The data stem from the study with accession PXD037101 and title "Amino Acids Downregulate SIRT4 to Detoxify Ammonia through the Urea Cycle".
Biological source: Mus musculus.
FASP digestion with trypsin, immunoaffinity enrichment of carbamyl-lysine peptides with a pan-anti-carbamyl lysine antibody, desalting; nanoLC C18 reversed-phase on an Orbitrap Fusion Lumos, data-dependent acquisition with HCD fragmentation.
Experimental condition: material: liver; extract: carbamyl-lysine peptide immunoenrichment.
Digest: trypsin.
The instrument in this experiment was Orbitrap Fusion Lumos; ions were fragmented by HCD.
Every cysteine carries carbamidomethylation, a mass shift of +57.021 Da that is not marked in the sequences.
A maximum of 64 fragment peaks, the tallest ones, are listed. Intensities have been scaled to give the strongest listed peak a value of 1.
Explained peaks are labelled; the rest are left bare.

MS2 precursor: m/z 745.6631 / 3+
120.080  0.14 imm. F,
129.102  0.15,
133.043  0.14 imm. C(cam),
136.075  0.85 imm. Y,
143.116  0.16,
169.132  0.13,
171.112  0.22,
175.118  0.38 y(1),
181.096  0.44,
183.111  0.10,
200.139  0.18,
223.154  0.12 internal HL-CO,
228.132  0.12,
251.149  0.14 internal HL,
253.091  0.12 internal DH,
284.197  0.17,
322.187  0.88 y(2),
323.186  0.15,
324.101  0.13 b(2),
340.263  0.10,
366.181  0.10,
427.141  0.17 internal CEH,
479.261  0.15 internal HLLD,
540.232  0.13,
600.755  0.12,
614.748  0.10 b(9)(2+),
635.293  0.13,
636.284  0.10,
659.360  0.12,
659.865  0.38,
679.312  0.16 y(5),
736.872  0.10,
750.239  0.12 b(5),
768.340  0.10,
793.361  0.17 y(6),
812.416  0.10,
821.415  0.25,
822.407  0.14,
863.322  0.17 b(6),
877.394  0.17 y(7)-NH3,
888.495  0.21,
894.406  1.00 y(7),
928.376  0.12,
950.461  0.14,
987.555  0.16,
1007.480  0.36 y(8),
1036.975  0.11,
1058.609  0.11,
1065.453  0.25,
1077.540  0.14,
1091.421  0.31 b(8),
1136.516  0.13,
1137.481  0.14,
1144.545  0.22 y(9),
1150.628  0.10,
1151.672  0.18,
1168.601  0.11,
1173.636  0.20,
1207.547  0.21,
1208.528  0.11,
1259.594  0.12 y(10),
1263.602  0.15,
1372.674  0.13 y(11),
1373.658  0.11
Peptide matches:
* YCCEHLLDHITNNQDFR [99%]
Chemical formula: C94H139N29O31S2 | Monoisotopic mass: 2233.9633 Da | Precursor error: +1.9 ppm | Explained intensity: 49% | Backbone bonds with an ion: 11 of 16 | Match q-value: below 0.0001 | Taxon: Mus musculus | Neutral mass: 2233.967 Da | Stretches of unproven order: Y1-C2, C3-H5, N13-D15